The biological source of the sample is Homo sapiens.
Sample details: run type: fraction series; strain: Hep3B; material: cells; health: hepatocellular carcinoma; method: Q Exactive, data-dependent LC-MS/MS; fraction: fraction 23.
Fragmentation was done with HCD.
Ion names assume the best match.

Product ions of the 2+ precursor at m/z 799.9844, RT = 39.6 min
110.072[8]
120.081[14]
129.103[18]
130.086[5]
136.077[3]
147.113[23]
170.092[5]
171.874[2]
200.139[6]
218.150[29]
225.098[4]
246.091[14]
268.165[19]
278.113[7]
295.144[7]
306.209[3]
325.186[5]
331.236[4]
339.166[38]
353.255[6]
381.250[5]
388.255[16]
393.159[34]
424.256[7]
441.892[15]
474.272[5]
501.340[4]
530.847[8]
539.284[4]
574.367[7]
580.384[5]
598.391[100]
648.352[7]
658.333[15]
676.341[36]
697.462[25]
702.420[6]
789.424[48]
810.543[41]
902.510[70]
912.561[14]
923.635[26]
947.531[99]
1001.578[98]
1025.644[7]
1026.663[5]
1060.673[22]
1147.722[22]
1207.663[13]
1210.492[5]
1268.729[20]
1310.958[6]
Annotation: y1 +K at 147.113; y2 +A at 218.150; y3 +L at 331.236; y4 +G at 388.255; y5 +L at 501.340; y6 +P at 598.391; y7 +V at 697.462; y8 +L at 810.543; y9 +L at 923.635; y10 2+ +H at 530.847; y11 +S at 1147.722; y11 2+ at 574.367; b3 +[Gln->pyro-Glu]-QLN at 339.166; b5 +IS at 539.284; b6 +H at 676.341; b7 +L at 789.424; b8 +L at 902.510; b9 +V at 1001.578; b12 +PLG at 1268.729; y1-H2O at 129.103; y1-NH3 at 130.086; y2-H2O at 200.139; b6-H2O at 658.333; int. SH at 225.098; int. PLG at 268.165; int. PLGL at 381.250; immonium H at 110.072
Call: [Gln->pyro-Glu]-QLNISHLLVPLGLAK, 99%
Mods: cyclisation to pyroglutamate on the N-terminus; Formula: C75H127N19O19; Calculated mass: 1597.9556 Da; Intensity explained: 69%; Cleavages seen: 12 of 14; Source protein: Cell surface hyaluronidase CEMIP2 (CEMIP2, Q9UHN6); Measured neutral mass: 1597.954 Da